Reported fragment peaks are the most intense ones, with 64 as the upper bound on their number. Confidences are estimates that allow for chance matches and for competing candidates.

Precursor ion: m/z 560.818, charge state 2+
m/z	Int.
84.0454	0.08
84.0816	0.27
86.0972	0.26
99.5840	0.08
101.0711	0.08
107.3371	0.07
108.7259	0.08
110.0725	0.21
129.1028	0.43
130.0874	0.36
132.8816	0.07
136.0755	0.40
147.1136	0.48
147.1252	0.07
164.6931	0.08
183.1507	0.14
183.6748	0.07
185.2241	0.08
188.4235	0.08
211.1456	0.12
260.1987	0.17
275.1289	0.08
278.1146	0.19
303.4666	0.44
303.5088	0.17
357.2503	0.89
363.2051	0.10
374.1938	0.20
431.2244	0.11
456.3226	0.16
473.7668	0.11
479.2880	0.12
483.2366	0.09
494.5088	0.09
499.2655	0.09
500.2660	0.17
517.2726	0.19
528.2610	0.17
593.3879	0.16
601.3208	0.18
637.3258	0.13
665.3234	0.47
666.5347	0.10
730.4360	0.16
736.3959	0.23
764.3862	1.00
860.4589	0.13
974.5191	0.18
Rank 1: YGGLHHVPLK
ID confidence: 99%
Modifications: none
Explained intensity: 74%
Cleavages seen: 8 of 9
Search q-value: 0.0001
Observed mass: 1119.621 Da
Interpreted peaks: 764.39 (b7); 357.25 (y3); 147.11 (y1); 665.32 (b6); 129.10 (y1-18); 136.08 (Imm-Y); 130.09 (y1-17); 84.08 (Imm-K-17); 86.10 (Imm-L/I); 736.40 (a7); 110.07 (Imm-H); 374.19 (int(HHV)); 278.11 (b3); 974.52 (b9); 260.20 (y2); 500.27 (a5); 528.26 (b5); 730.44 (y6); 593.39 (y5); 456.32 (y4); 183.15 (int(PL-28)); 637.33 (a6); 479.29 (y9(2+)); 211.15 (int(PL)); 431.22 (b8(2+)); 275.13 (int(HH))

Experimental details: Sample organism: Drosophila melanogaster. Recorded for this sample: material: cultured cells; medium: Schneider's Drosophila medium; time: 48 h. The peptides come from proteins digested with trypsin. Spectra from Q Exactive HF, fragmentation method HCD.